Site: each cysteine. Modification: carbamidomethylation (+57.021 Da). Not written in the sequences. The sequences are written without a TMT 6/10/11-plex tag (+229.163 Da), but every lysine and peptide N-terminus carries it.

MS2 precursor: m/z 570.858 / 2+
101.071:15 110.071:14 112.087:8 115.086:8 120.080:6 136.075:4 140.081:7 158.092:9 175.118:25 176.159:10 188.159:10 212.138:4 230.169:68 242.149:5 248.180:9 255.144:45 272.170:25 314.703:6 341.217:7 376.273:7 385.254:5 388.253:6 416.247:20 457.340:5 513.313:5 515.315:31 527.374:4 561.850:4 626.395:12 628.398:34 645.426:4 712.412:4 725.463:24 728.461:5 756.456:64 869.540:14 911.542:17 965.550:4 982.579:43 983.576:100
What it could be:
* WVIQIPR: 0.99
Formula: C52[13C]4H90N13[15N]O11 | Theoretical neutral mass: 1139.7018 Da | Explained intensity: 62% | Cleavages seen: 6 of 6 | Protein match: AMP deaminase (NEMVEDRAFT_v1g188407, A7SD62) | Position in protein: 312-318 | Precursor neutral mass: 1139.701 Da | Residues the ladder does not order: none
Peak labels:
- 175.118: y1
- 272.170: y2
- 385.254: y3
- 513.313: y4
- 626.395: y5
- 725.463: y6
- 416.247: b1
- 515.315: b2
- 628.398: b3
- 756.456: b4
- 869.540: b5
- 158.092: y1-NH3
- 255.144: y2-NH3
- 388.253: a1
- 728.461: a4
- 561.850: prec-H2O^2
- 242.149: internal IQ
- 341.217: internal VIQ
- 101.071: Q immonium
- 112.087: R-NH3 immonium
- 230.169: tag ion

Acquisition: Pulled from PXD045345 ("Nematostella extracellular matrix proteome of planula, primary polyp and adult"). Sample origin: Nematostella vectensis. Protein digestion was performed with trypsin. Instrument for these spectra: Q Exactive.